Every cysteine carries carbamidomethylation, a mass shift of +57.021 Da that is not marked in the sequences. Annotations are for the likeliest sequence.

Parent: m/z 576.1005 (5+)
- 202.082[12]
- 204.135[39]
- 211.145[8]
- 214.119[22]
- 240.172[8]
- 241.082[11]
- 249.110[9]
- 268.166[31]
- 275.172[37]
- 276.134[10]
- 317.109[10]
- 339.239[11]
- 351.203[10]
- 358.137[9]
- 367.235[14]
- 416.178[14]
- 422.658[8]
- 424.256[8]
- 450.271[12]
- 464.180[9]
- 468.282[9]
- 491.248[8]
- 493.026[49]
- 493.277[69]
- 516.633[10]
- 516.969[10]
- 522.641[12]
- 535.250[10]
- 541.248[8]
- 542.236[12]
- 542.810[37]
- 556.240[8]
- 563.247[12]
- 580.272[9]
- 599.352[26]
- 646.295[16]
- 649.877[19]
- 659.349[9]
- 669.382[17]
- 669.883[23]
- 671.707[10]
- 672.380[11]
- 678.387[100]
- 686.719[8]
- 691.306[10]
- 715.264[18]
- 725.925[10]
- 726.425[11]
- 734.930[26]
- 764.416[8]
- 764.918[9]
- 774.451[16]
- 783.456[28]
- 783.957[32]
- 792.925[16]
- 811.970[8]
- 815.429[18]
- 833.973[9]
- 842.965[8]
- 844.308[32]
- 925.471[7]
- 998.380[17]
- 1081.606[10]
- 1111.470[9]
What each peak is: none made
Ranking: not identified
Precursor neutral mass: 2875.466 Da

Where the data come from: Source organism: Chlamydomonas reinhardtii. The enzyme used for digestion was trypsin. Spectra were acquired on Orbitrap Exploris 480.